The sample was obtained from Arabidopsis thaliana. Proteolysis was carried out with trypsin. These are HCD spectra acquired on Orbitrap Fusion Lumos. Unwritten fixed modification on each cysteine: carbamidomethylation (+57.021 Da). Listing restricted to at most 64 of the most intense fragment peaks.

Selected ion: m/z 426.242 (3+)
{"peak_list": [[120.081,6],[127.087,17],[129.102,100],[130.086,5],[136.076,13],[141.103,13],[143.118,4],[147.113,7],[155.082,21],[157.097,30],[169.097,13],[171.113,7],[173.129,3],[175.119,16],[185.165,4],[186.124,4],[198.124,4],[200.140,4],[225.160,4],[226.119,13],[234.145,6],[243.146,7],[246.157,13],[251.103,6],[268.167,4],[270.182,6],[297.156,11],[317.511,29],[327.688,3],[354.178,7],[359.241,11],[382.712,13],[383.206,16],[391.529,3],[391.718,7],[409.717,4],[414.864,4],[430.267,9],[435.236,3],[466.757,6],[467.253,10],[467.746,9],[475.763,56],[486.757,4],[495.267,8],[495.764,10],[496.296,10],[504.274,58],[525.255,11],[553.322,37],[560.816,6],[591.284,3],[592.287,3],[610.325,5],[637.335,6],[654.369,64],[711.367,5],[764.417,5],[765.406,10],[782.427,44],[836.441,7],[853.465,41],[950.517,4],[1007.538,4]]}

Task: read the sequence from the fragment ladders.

The precursor m/z of 426.242 at charge 3+ translates to a neutral mass of 1275.704 Da.

y ladder, starting at 19.018 for water plus a proton, read from the C-terminus:
y1 175.119: +156.101 = R
y2 246.157: +71.038 = A
y3 359.241: +113.084 = L/I
y4 496.296: +137.055 = H
y5 553.322: +57.026 = G
y6 654.369: +101.047 = T
y7 782.427: +128.058 = Q
y8 853.465: +71.038 = A
y9 950.517: +97.052 = P
y10 1007.538: +57.021 = G
From the final y ion to the whole peptide (MH+): 269.17 = possibly L/I + R

b series (read from the N-terminus; start 1.007, a proton):
b ion 157.097: +156.090 = possibly R, or G + V
b ion 270.182: +113.085 = L/I

From these steps alone: {156.090}LGPAQTGHLAR. I and L are not distinguished.

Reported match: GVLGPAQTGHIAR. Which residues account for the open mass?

156.090 = GV (calculated 156.090)
Total: 1275.705 Da calculated, 1275.704 Da from the precursor.

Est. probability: 0.99
Annotation: 129.102 [a_2] | 654.369 [y_6] | 504.274 [y_10++] | 475.763 [y_9++] | 782.427 [y_7] | 853.465 [y_8] | 553.322 [y_5] | 157.097 [b_2] | 155.082 [int(GP)] | 127.087 [int(GP-CO)] | 383.206 [y_7-NH3++] | 175.119 [y_1] | 246.157 [y_2] | 382.712 [y_7-H2O++] | 169.097 [int(PA)] | 141.103 [int(PA-CO)] | 226.119 [int(GPA)] | 359.241 [y_3] | 297.156 [int(PAQ)] | 495.764 [y_10-NH3++] | 765.406 [y_7-NH3] | 467.253 [y_9-NH3++] | 496.296 [y_4] | 495.267 [y_10-H2O++] | 171.113 [int(LG)] | 836.441 [y_8-NH3] | 391.718 [y_7++] | 354.178 [int(GPAQ)] | 560.816 [y_11++] | 466.757 [y_9-H2O++] | 270.182 [b_3] | 764.417 [y_7-H2O] | 950.517 [y_9] | 143.118 [int(LG-CO)] | 1007.538 [y_10] | 268.167 [int(LGP)] | 327.688 [y_6++] | 592.287 [int(PAQTGH)]